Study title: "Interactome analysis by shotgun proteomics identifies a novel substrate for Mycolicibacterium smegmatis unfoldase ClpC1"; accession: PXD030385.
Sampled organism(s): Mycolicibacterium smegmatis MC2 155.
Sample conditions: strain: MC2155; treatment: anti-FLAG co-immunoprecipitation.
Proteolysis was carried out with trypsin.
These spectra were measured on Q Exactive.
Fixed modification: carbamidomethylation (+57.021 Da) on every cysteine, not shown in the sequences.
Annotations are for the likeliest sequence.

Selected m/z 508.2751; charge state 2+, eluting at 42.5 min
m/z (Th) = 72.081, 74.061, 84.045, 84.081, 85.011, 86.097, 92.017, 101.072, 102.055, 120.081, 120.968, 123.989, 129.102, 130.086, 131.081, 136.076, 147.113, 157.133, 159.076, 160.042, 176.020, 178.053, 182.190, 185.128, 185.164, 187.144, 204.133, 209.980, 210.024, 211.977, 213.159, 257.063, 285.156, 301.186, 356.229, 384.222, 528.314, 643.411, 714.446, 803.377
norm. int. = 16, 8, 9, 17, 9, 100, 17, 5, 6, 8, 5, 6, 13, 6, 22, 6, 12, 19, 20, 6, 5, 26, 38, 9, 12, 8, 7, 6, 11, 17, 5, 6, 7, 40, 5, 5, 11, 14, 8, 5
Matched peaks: imm(T) at 74.061; imm(K-NH3) at 84.081; imm(L/I) at 86.097; y1-H2O at 129.102; y1-NH3 at 130.086; a2 at 131.081; y1 at 147.113; b2 at 159.076; y2 at 204.133; y3 at 301.186; y6 at 528.314
Proposed peptide: SATDIGGLPGK
Est. probability: 99%
PTMs: none; Elemental formula: C43H74N12O16; Precursor mass error: +1.1 ppm; Share of listed intensity explained: 46%; Bond coverage: 5 of 10; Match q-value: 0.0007; Protein's organism: Mycolicibacterium smegmatis; Measured neutral mass: 1014.536 Da